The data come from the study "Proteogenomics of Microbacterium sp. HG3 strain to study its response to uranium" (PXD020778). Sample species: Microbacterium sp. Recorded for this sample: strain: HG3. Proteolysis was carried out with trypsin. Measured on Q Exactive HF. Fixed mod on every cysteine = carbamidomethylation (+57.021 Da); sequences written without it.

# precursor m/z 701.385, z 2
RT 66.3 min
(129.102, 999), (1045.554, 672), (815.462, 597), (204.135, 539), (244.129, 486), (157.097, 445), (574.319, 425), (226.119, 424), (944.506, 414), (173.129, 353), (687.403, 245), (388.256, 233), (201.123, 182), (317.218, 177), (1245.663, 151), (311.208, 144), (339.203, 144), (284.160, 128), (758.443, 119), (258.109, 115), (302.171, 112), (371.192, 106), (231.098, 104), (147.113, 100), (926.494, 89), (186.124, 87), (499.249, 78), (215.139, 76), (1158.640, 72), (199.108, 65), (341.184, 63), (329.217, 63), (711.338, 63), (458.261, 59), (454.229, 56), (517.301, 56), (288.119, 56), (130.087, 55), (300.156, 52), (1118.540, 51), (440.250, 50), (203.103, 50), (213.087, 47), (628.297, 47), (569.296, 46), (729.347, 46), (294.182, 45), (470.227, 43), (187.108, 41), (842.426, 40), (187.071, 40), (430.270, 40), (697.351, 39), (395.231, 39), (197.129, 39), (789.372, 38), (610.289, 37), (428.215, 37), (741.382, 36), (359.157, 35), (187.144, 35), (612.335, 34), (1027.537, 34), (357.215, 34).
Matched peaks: 147.113 is y1; 204.135 is y2; 317.218 is y3; 388.256 is y4; 517.301 is y5; 574.319 is y6; 687.403 is y7; 758.443 is y8; 815.462 is y9; 944.506 is y10; 1045.554 is y11; 1158.640 is y12; 1245.663 is y13; 157.097 is b2; 244.129 is b3; 357.215 is b4; 458.261 is b5; 130.087 is y1-17; 186.124 is y2-18; 187.108 is y2-17; 926.494 is y10-18; 1027.537 is y11-18; 226.119 is b3-18; 339.203 is b4-18; 440.250 is b5-18; 569.296 is b6-18; 697.351 is b8-18; 129.102 is a2; 329.217 is a4; 430.270 is a5; 173.129 is SL-28 internal; 187.071 is EG internal; 187.144 is LT-28 internal; 197.129 is LT-18 internal; 201.123 is SL internal; 203.103 is TE-28 internal; 213.087 is TE-18 internal; 215.139 is LT internal; 231.098 is TE internal; 258.109 is EGA internal; 284.160 is SLT-18 internal; 288.119 is TEG internal; 300.156 is LGE internal; 302.171 is SLT internal; 359.157 is TEGA internal; 371.192 is EGAL internal
Candidate: GVSLTEGALGEAIGK, 99%
Molecular formula: C60H104N16O22
Calculated monoisotopic mass: 1400.7511 Da
Bond coverage: 13 of 14
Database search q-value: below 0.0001
Precursor neutral mass: 1400.755 Da
Stretches of unproven order: G1-V2